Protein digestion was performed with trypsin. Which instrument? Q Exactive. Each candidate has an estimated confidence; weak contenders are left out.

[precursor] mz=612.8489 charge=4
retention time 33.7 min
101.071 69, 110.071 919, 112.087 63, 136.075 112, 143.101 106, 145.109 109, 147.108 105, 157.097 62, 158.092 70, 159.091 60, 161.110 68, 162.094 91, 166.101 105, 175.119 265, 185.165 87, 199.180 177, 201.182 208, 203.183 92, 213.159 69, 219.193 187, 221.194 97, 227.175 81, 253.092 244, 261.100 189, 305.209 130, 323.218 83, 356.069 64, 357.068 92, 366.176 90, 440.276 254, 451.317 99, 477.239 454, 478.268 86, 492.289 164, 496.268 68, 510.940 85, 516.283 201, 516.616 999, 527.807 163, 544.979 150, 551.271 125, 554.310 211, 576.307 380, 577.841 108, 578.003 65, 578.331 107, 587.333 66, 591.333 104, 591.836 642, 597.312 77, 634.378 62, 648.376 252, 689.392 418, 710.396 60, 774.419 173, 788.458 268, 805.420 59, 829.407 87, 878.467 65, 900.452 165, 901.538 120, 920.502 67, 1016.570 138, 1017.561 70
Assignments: 516.616 b8^3, 110.071 imm H, 591.836 b5^2, 477.239 y5, 689.392 y7, 576.307 y6, 788.458 y8, 175.119 y1, 648.376 b6^2, 253.092 int HD, 554.310 b9^3, 774.419 b8^2, 492.289 b3^2, 527.807 b4^2, 1016.570 y10, 305.209 cleaved tag, 551.271 b2, 901.538 y9, 366.176 int IHD, 185.165 int IV-CO, 478.268 b7^3, 158.092 y1-NH3, 213.159 int IV, 101.071 imm Q, 587.333 b10^3, 112.087 imm R-NH3, 157.097 int VG
First choice: (itraq8)-MDK(itraq8)AQIHDIVLVGGSTR [0.99]
Elemental formula: C92[13C]14H182N30[15N]2O31S
Calculated monoisotopic mass: 2447.3780 Da
Precursor error: -4.7 ppm
Bond coverage: 12 of 16
Precursor neutral mass: 2447.366 Da
Residues the ladder does not order: M1-D2, G13-T16